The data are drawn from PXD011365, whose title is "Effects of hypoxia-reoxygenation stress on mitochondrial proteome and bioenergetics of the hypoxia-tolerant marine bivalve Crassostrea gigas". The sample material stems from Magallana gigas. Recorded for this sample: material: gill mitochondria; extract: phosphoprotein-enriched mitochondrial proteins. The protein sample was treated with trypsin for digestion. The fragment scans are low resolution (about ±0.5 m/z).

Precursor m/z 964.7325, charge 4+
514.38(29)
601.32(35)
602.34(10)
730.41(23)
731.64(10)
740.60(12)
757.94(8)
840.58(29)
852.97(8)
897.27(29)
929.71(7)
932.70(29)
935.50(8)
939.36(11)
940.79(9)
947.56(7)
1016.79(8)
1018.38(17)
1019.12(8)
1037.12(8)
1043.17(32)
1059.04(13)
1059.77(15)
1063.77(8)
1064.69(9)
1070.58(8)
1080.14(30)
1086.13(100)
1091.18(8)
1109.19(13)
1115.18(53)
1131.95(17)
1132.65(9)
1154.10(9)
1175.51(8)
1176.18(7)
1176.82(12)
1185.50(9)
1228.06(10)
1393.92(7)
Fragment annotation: b30(3+) = 1086.13 | b31(3+) = 1115.18 | y5 = 601.32 | b29(3+) = 1043.17 | y19-H2O(2+) or b30-H2O(3+) = 1080.14 | y4 = 514.38 | b16(2+) = 840.58 | b18(2+) = 932.70 | b17(2+) = 897.27 | y6 = 730.41 | b22(2+) = 1131.95 | b20(2+) = 1018.38 | b21-H2O(2+) = 1059.04 | b14(2+) = 740.60 | y5 M+1 = 602.34 | b34(3+) = 1228.06 | b23(2+) = 1175.51 | y9 = 1070.58 | b26(2+) = 1393.92 | b26(3+) = 929.71
Peptide call: LLVAHEATHTMGFAAEIAATVQSEC[Carbamidomethyl]FLNLESPIER
Confidence: 90%
Elemental formula: C169H267N45O54S2; Theoretical neutral mass: 3854.8971 Da; Error: +1.0 ppm; Intensity explained: 73%; Neutral mass: 3854.901 Da; Residues whose order the peaks leave open: L1-A14, A15-E16, A19-T20, V21-Q22, E24-F26, L27-L29, P32-E34